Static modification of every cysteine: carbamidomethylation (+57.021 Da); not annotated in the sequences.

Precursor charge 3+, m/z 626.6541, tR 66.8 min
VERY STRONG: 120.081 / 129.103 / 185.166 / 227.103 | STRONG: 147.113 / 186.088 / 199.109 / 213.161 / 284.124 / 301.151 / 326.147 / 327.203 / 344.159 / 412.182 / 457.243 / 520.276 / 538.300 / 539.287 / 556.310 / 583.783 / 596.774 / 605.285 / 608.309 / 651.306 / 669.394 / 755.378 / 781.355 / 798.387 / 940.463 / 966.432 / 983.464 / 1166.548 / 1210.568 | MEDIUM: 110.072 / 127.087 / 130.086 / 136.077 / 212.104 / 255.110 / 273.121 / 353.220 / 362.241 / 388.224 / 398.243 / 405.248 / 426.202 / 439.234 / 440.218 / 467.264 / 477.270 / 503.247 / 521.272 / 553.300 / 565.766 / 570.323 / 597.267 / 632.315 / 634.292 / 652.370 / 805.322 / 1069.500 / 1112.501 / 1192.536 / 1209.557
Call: VLNASAIPEGQFMDSK[Carbamyl]K, probability 0.90
Theoretical neutral mass: 1876.9353 Da; Mass error: +2.8 ppm; Order not fixed by the main ion series: V1-L2, S5-A6, G10-Q11, S15-K16
Peak annotations:
120.081	imm(F)
129.103	y1-H2O
130.086	y1-NH3
147.113	y1
185.166	a2
186.088	internal-NA
199.109	internal-PE-CO
213.161	b2
227.103	internal-PE
255.110	internal-NAS-H2O
273.121	internal-NAS
284.124	internal-PEG
327.203	b3
344.159	internal-NASA
388.224	y3-NH3
398.243	b4
405.248	y3
412.182	internal-PEGQ
467.264	b5-H2O
503.247	y4-NH3
520.276	y4
538.300	b6-H2O
539.287	b6-NH3
556.310	b6
596.774	y10-NH3²⁺
605.285	y10²⁺
634.292	y5-NH3
651.306	y5
652.370	b7-NH3
669.394	b7
781.355	y6-NH3
798.387	y6
966.432	y8-NH3
983.464	y8
1112.501	y9
1192.536	y10-NH3
1209.557	y10
1210.568	y10+i

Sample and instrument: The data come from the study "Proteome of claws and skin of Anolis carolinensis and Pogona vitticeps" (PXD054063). Species listed for the study: Anolis carolinensis and Pogona vitticeps. Experimental condition: material: back skin. Digest: trypsin. Measured on Orbitrap Exploris 480 (HCD).